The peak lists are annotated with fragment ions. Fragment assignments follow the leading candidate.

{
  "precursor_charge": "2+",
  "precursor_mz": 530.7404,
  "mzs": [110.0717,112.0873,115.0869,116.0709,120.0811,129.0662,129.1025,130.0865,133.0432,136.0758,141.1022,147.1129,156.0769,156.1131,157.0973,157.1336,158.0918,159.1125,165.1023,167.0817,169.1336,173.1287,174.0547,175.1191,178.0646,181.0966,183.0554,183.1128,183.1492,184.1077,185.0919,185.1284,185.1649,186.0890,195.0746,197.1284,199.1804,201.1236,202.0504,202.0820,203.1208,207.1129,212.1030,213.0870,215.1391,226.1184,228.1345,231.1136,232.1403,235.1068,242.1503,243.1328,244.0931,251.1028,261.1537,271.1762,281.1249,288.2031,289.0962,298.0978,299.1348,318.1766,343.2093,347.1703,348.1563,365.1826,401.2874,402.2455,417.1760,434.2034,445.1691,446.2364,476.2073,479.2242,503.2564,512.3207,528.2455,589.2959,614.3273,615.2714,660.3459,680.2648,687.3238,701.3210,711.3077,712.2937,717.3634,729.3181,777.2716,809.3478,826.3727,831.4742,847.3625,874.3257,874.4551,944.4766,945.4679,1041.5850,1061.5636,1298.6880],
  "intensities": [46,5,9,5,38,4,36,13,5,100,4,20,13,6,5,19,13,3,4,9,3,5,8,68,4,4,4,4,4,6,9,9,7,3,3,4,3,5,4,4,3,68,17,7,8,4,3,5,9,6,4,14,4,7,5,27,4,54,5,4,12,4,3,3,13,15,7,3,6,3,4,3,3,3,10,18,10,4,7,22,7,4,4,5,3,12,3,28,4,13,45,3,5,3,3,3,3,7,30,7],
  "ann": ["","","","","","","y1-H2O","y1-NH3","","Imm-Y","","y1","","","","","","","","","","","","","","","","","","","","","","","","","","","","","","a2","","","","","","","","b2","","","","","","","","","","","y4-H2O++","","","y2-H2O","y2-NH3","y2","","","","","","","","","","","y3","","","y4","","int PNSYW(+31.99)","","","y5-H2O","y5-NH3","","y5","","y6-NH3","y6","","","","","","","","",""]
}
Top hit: AYPNSYW(+31.99)K, probability 90%
Modifications: dioxidation on W7
Calculated mass: 1059.4662 Da
Cleavages seen: 6 of 7
Residues whose order the peaks leave open: A1-Y2

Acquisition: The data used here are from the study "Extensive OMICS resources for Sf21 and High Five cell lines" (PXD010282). The study covers Spodoptera frugiperda and Trichoplusia ni. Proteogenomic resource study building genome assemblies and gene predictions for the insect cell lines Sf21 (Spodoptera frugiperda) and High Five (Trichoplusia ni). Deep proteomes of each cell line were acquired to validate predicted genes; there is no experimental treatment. The sample: strain: Sf21; material: cells; extract: tryptic peptides, high pH reversed-phase prefractionated; method: MaxQuant Andromeda peak list, HCD FTMS. Enzymatic digestion was performed using trypsin. Peaks come from MaxQuant's processed lists, in which most multiply charged fragments are given as 1+.